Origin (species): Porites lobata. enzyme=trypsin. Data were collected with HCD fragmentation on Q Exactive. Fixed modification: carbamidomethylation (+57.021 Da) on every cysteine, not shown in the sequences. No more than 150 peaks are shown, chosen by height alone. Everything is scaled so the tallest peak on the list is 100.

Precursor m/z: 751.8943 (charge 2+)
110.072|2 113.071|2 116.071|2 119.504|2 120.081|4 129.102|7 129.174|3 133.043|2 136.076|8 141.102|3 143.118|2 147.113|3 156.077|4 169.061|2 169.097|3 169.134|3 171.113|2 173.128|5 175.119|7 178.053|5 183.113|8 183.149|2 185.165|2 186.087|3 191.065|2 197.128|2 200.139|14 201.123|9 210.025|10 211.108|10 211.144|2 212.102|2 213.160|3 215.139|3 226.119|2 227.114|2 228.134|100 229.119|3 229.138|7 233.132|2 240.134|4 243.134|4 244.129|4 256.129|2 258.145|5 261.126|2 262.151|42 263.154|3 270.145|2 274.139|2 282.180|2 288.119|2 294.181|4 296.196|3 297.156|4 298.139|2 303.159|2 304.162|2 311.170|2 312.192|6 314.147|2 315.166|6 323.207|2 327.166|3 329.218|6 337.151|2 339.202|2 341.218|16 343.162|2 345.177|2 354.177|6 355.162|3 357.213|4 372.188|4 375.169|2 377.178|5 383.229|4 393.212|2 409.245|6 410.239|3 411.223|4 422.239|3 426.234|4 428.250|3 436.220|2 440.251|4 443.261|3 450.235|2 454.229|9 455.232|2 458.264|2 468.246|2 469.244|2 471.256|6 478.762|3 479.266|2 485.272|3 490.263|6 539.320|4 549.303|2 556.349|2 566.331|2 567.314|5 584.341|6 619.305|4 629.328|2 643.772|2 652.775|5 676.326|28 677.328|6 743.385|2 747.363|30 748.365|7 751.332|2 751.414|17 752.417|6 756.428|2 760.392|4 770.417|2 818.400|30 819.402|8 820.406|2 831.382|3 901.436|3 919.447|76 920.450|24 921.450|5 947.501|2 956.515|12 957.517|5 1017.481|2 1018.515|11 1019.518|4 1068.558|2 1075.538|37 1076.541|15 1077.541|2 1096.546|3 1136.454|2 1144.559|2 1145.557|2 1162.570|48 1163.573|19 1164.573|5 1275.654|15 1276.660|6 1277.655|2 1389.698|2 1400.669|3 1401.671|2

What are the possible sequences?
1) INLSGVTAAGELDSR, probability 99%

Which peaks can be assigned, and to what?
int. LS-CO 173.128, y1 175.119, int. LS-H2O 183.113, a2 200.139, int. LS 201.123, b2-NH3 211.108, int. EL-CO 215.139, int. SGV-H2O 226.119, b2 228.134, int. LD 229.119, b2 isotope 229.138, int. LSG-H2O 240.134, int. EL 243.134, int. SGV 244.129, int. LSG 258.145, y2 262.151, y2 isotope 263.154, int. NLS-H2O 297.156, int. NLS 315.166, b3-H2O 323.207, b3 341.218, int. SGVT 345.177, int. LSGV 357.213, int. NLSG 372.188, y3 377.178, b4-H2O 410.239, b4-NH3 411.223, b4 428.250, b5-NH3 468.246, b5 485.272, y4 490.263, a6 556.349, b6-H2O 566.331, b6-NH3 567.314, b6 584.341, y5 619.305, y13-H2O(2+) 629.328, y6 676.326, y6 isotope 677.328, parent-NH3(2+) 743.385, y7 747.363, y7 isotope 748.365, b8 756.428, y8 818.400, y8 isotope 819.402, y8 2nd isotope 820.406, y9-H2O 901.436, y9 919.447, y9 isotope 920.450, y9 2nd isotope 921.450, y10 1018.515, y10 isotope 1019.518, y11 1075.538, y11 isotope 1076.541, y11 2nd isotope 1077.541, y12-H2O 1144.559, y12-H2O isotope 1145.557, y12 1162.570, y12 isotope 1163.573, y12 2nd isotope 1164.573, y13 1275.654, y13 isotope 1276.660, y13 2nd isotope 1277.655, y14 1389.698

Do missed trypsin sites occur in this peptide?
Zero missed sites.

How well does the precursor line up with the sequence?
The calculated value is m/z 751.8941, and the resulting error is +0.3 ppm.

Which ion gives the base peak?
For m/z 228.134, the assignment is b2: the first 2 residues (IN), charge 1+.

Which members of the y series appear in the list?
y1, y2, y3, y4, y5, y6, y7, y8, y9, y10, y11, y12, y13 and y14.